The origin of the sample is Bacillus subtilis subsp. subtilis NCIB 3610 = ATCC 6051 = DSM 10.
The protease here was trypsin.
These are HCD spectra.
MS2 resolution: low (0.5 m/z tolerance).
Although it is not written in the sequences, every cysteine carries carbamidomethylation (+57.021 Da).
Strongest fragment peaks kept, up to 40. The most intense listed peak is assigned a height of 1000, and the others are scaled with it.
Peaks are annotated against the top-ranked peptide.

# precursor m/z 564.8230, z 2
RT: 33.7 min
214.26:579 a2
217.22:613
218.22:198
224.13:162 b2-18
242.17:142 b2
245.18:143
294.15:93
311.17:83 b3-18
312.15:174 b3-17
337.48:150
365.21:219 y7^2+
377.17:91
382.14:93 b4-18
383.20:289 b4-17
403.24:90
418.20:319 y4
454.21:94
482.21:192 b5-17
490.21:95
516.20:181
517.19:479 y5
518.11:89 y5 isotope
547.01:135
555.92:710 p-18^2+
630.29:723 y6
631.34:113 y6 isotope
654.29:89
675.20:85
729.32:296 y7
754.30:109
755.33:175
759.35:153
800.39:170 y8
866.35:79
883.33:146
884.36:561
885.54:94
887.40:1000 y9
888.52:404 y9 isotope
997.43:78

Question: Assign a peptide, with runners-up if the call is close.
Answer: QISAVIVGADR (confidence 0.99)

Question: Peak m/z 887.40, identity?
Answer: Peak m/z 887.40 -> y9: the last 9 residues (SAVIVGADR), charge 1+.